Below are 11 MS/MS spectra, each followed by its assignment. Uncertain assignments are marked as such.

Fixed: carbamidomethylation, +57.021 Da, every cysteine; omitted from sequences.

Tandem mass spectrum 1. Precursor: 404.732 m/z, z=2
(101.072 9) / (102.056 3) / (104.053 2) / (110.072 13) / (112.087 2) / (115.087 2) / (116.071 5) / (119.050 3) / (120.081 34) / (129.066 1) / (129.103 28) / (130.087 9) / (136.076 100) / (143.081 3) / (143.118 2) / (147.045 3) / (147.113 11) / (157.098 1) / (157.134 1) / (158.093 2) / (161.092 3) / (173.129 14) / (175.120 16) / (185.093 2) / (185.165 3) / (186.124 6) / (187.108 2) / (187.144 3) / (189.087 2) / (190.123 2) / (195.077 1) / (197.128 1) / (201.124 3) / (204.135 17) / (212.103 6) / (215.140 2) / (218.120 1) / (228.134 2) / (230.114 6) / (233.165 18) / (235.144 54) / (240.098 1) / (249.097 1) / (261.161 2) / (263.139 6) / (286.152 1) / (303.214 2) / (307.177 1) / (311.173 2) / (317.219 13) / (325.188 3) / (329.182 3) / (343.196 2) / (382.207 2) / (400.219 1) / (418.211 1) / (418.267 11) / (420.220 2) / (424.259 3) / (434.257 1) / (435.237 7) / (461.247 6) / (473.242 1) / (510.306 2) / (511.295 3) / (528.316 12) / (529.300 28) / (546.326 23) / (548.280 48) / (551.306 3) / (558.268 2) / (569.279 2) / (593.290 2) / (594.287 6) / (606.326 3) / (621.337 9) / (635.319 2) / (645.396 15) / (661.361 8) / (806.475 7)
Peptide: YVQTIGK - almost certain, 99%
Identified fragments: 147.113 = y1, 204.135 = y2, 317.219 = y3, 418.267 = y4, 546.326 = y5, 645.396 = y6, 263.139 = b2, 129.103 = y1-18, 130.087 = y1-17, 186.124 = y2-18, 187.108 = y2-17, 201.124 = y4-17^2+, 528.316 = y5-18, 529.300 = y5-17, 235.144 = a2, 187.144 = int TI-28, 197.128 = int TI-18, 212.103 = int QT-18, 215.140 = int TI, 228.134 = int VQ, 230.114 = int QT, 311.173 = int VQT-18, 325.188 = int QTI-18, 329.182 = int VQT, 343.196 = int QTI, 400.219 = int QTIG, 101.072 = immonium Q, 136.076 = immonium Y

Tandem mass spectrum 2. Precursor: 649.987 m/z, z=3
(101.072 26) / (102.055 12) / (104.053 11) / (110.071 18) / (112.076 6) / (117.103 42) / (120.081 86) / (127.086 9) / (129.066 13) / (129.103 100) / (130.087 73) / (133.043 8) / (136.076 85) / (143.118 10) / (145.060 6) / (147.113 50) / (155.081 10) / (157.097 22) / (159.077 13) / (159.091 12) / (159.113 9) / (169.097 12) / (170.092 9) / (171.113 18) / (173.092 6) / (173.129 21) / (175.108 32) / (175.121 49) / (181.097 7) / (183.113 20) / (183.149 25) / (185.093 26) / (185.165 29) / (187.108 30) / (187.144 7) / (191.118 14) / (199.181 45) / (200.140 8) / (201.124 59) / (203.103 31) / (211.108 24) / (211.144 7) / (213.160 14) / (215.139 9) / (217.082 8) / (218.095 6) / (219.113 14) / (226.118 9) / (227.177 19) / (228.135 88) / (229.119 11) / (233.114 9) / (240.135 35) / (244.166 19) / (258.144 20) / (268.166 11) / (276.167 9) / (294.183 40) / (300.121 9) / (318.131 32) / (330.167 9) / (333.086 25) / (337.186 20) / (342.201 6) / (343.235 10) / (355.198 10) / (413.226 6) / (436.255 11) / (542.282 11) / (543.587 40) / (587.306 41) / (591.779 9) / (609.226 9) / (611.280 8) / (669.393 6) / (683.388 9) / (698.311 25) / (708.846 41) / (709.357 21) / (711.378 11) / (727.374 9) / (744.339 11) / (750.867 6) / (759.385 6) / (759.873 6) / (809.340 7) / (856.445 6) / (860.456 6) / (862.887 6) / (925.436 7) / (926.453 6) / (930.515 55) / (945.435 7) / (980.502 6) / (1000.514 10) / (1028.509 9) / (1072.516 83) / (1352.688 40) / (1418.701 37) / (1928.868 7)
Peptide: TTDITPM[+15.9949]TAHQLVNDFK - highly likely, 90%
Identified fragments: 147.113 = y1, 294.183 = y2, 1000.514 = y8, 708.846 = y12^2+, 759.385 = y13^2+, 203.103 = b2, 318.131 = b3, 129.103 = y1-18, 130.087 = y1-17, 727.374 = y13-64^2+, 750.867 = y13-17^2+, 185.093 = b2-18, 300.121 = b3-18, 175.108 = a2, 330.167 = int TDI, 101.072 = immonium Q, 104.053 = immonium M, 110.071 = immonium H, 120.081 = immonium F

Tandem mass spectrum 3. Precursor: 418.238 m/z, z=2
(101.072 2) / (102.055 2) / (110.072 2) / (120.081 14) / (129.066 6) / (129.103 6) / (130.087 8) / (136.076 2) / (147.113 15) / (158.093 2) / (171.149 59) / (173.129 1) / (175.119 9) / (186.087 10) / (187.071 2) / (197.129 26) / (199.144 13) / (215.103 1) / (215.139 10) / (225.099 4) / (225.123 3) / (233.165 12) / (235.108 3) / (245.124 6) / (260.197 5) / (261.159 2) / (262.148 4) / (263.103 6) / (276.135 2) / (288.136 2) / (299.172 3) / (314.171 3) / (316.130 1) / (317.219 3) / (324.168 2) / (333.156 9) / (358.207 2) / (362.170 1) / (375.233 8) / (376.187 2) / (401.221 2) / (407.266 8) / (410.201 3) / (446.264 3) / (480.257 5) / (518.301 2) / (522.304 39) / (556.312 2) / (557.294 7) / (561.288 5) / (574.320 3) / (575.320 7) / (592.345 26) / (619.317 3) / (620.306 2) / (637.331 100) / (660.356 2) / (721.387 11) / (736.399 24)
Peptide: VVDFISR - almost certain, 99%
Identified fragments: 175.119 = y1, 262.148 = y2, 375.233 = y3, 522.304 = y4, 637.331 = y5, 736.399 = y6, 199.144 = b2, 314.171 = b3, 574.320 = b5, 158.093 = y1-17, 245.124 = y2-17, 358.207 = y3-17, 619.317 = y5-18, 620.306 = y5-17, 556.312 = b5-18, 171.149 = a2, 215.103 = int VD, 233.165 = int FI-28, 235.108 = int DF-28, 261.159 = int FI, 263.103 = int DF, 362.170 = int VDF, 376.187 = int DFI, 120.081 = immonium F

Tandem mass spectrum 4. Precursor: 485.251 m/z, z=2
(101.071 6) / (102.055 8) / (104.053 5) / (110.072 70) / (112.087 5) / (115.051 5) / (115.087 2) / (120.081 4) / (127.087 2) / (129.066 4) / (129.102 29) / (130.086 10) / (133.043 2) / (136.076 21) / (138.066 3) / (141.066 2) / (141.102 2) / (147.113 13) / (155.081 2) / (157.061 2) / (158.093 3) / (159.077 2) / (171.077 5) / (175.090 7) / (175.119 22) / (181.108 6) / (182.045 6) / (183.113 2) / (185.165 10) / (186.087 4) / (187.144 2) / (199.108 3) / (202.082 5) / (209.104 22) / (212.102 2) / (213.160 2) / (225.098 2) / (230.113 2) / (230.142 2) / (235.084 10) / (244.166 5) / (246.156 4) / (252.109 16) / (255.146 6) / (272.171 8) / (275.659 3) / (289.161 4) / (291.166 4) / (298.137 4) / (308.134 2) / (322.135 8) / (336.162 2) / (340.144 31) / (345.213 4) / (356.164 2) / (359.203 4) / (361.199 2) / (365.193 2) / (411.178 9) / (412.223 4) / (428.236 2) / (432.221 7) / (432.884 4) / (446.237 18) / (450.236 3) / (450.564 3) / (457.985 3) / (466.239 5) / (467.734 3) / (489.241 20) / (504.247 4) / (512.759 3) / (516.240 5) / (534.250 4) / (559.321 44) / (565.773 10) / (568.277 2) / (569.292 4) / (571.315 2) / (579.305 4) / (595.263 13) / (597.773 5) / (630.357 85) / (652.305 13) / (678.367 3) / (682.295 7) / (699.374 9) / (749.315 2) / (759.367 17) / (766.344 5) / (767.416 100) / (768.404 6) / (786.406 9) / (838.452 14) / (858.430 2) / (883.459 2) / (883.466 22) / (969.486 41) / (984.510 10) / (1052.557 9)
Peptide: MAHALSSPR - almost certain, 99%
Identified fragments: 175.119 = y1, 272.171 = y2, 359.203 = y3, 446.237 = y4, 559.321 = y5, 630.357 = y6, 767.416 = y7, 838.452 = y8, 340.144 = b3, 411.178 = b4, 158.093 = y1-17, 255.146 = y2-17, 322.135 = b3-18, 175.090 = a2, 181.108 = int AH-28, 209.104 = int AH, 104.053 = immonium M, 110.072 = immonium H, 112.087 = immonium R-17

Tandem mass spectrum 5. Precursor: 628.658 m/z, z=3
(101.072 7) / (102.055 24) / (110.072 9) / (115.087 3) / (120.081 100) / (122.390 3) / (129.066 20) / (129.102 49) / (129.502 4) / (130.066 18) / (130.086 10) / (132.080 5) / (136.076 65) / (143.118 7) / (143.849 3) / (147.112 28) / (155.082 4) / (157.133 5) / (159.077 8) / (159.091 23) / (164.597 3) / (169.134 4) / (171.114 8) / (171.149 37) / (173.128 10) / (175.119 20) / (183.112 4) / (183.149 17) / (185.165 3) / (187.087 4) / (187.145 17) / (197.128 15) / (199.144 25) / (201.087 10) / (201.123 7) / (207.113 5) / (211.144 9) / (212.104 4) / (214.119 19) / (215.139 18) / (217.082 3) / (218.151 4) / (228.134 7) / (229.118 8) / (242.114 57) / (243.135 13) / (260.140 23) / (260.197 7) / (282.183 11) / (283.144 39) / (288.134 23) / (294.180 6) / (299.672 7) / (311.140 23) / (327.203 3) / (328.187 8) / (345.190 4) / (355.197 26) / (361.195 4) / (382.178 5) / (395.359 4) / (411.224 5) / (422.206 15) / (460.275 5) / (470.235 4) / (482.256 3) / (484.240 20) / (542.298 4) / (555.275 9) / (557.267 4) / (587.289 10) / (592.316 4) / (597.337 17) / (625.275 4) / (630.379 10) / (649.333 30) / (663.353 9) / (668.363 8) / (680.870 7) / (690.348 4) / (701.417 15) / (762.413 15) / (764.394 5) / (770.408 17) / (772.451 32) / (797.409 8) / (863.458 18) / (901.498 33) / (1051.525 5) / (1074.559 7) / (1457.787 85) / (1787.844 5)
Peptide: FYAPLAEASATINISGMK - almost certain, 99%
Identified fragments: 147.112 = y1, 422.206 = y4, 649.333 = y6, 762.413 = y7, 863.458 = y8, 311.140 = b2, 382.178 = b3, 592.316 = b5, 663.353 = b6, 129.102 = y1-18, 130.086 = y1-17, 1074.559 = y11-18, 283.144 = a2, 282.183 = int APL, 411.224 = int PLAE, 102.055 = immonium E, 120.081 = immonium F, 136.076 = immonium Y

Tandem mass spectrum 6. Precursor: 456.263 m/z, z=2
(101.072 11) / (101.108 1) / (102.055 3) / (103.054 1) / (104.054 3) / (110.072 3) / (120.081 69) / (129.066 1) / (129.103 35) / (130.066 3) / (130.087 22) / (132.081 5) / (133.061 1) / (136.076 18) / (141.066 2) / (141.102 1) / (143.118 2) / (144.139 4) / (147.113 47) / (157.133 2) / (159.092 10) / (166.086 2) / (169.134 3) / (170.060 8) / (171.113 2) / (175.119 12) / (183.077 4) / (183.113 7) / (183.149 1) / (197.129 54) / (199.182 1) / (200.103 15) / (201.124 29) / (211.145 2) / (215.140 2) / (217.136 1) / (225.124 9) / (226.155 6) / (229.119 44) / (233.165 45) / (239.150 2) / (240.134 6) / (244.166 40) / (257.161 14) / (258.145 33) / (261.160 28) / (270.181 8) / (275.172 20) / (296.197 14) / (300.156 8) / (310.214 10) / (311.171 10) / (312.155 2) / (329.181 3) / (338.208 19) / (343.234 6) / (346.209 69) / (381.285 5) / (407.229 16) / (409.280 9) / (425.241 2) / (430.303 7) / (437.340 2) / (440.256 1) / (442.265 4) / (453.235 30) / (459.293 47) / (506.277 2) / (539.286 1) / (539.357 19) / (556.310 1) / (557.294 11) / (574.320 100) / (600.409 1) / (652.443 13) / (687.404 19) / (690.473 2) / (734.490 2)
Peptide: [-17.0265]-QLLDIAQK - almost certain, 99%
Identified fragments: 147.113 = y1, 275.172 = y2, 346.209 = y3, 459.293 = y4, 574.320 = y5, 687.404 = y6, 225.124 = b2, 338.208 = b3, 453.235 = b4, 129.103 = y1-18, 130.087 = y1-17, 257.161 = y2-18, 258.145 = y2-17, 329.181 = y3-17, 442.265 = y4-17, 556.310 = y5-18, 557.294 = y5-17, 197.129 = a2, 310.214 = a3, 425.241 = a4, 200.103 = int AQ, 201.124 = int LD-28, 229.119 = int LD, 300.156 = int DIA, 101.072 = immonium Q, 101.108 = immonium K

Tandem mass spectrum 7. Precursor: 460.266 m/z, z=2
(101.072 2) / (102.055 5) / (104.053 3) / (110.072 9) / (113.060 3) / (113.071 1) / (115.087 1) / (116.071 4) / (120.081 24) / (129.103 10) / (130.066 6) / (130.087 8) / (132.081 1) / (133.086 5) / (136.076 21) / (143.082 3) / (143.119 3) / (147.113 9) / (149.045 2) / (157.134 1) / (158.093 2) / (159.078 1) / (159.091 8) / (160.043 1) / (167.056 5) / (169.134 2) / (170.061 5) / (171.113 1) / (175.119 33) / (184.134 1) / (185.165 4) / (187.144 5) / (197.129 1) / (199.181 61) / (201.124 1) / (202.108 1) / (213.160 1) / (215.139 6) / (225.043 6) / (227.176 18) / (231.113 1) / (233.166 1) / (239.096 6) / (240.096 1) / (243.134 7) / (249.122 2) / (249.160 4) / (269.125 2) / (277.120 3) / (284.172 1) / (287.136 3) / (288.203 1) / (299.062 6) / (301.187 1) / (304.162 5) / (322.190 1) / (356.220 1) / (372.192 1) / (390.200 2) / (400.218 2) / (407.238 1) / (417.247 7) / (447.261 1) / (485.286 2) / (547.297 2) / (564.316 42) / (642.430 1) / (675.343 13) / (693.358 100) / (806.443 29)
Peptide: LLEFLER - almost certain, 99%
Identified fragments: 175.119 = y1, 304.162 = y2, 417.247 = y3, 564.316 = y4, 693.358 = y5, 806.443 = y6, 227.176 = b2, 356.220 = b3, 158.093 = y1-17, 287.136 = y2-17, 400.218 = y3-17, 675.343 = y5-18, 199.181 = a2, 215.139 = int LE-28, 243.134 = int LE, 249.122 = int EF-28, 277.120 = int EF, 102.055 = immonium E, 120.081 = immonium F

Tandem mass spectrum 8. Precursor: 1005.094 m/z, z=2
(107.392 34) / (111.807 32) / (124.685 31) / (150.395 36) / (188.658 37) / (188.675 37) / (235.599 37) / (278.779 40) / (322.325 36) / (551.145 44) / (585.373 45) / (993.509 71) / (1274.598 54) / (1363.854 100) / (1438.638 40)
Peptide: FVNAVDPASLALIIPIISR - about even, 60%; or something else - about even, 40%
Identified fragments: 585.373 = y5, 1363.854 = y13

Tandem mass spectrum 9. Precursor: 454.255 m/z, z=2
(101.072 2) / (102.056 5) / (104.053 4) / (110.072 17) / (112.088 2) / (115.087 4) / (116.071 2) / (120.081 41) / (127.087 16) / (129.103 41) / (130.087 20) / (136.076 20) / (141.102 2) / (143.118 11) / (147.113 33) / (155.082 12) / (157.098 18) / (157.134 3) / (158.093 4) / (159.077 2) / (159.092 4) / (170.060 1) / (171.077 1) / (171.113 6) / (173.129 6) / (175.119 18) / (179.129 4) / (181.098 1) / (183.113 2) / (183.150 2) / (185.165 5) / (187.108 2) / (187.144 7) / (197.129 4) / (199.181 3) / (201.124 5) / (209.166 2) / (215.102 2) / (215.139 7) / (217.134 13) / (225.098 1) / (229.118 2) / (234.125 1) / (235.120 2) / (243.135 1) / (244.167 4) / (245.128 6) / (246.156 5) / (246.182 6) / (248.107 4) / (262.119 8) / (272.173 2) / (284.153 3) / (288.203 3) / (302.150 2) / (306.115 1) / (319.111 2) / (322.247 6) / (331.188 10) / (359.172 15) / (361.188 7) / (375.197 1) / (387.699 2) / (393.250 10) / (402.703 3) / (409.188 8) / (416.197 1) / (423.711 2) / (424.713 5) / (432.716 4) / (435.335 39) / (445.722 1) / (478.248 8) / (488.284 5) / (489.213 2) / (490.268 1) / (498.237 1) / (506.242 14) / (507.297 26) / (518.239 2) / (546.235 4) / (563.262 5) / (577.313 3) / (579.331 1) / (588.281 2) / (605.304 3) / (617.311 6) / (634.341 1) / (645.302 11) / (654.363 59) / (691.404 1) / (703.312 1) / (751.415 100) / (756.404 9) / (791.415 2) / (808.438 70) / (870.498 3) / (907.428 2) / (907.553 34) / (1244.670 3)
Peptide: VGPFNFVK - almost certain, 99%
Identified fragments: 147.113 = y1, 246.182 = y2, 393.250 = y3, 507.297 = y4, 654.363 = y5, 751.415 = y6, 808.438 = y7, 157.098 = b2, 130.087 = y1-17, 490.268 = y4-17, 791.415 = y7-17, 498.237 = b5-17, 645.302 = b6-17, 129.103 = a2, 127.087 = int GP-28, 155.082 = int GP, 217.134 = int PF-28, 234.125 = int FN-28, 245.128 = int PF, 262.119 = int FN, 302.150 = int GPF, 359.172 = int PFN, 361.188 = int NFV, 409.188 = int FNF, 416.197 = int GPFN, 506.242 = int PFNF, 120.081 = immonium F

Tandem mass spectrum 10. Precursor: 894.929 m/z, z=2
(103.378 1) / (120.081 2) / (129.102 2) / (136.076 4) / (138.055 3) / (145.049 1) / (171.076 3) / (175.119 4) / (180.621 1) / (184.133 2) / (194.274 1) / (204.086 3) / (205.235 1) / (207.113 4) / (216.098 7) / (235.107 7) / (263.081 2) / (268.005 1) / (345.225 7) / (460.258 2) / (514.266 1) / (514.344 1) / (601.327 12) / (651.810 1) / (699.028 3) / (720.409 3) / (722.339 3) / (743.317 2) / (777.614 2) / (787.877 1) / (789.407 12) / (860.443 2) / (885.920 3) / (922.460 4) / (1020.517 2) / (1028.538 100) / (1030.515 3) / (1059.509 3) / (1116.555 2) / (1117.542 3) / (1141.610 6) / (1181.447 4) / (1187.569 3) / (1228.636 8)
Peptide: SGAAGGCSLPAASTPLSER - highly likely, 90%
Identified fragments: 175.119 = y1, 601.327 = y5, 789.407 = y7, 860.443 = y8, 1028.538 = y10, 1141.610 = y11, 1228.636 = y12, 216.098 = b3, 743.317 = b9-18, 885.920 = p-18^2+

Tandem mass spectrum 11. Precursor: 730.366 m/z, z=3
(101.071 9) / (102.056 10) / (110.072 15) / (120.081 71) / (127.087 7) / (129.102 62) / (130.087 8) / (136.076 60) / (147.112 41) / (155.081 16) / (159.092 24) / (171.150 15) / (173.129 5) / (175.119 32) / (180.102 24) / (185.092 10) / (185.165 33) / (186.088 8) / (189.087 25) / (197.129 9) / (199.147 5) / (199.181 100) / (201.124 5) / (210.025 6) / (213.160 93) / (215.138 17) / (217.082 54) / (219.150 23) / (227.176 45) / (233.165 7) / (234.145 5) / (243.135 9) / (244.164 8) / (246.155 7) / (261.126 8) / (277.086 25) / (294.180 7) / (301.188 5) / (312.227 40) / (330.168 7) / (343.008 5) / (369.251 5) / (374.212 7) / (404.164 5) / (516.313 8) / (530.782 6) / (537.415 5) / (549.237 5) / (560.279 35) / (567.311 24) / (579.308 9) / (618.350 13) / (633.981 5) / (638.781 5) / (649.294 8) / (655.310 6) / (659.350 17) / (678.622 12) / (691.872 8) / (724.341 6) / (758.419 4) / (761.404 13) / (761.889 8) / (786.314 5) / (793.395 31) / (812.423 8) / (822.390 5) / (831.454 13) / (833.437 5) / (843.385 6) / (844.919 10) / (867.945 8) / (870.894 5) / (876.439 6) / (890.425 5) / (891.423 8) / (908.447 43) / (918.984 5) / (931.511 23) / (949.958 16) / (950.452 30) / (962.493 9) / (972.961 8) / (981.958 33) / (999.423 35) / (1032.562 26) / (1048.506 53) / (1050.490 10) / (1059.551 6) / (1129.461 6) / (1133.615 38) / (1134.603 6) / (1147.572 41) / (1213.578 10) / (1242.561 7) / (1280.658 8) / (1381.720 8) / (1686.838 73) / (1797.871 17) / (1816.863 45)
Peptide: ILM[+15.9949]ETGM[+15.9949]TFTTSAEKEIVR - almost certain, 99%
Identified fragments: 175.119 = y1, 516.313 = y4, 931.511 = y8, 1032.562 = y9, 1133.615 = y10, 567.311 = y10^2+, 1381.720 = y12, 793.395 = y14^2+, 1686.838 = y15, 908.447 = y16^2+, 981.958 = y17^2+, 227.176 = b2, 374.212 = b3, 761.404 = y14-64^2+, 1797.871 = y16-18, 876.439 = y16-64^2+, 972.961 = y17-18^2+, 949.958 = b17-17^2+, 199.181 = a2, 102.056 = immonium E, 120.081 = immonium F, 950.452 = b17-17^2+ M+1

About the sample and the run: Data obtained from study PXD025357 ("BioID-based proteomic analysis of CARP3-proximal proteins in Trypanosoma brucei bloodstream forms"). The sample derives from Trypanosoma brucei. The proteins underwent trypsin digestion. Mass spectrometer used: Q Exactive. Multiply charged fragments may be listed at their singly charged m/z, since the data were charge-deconvoluted.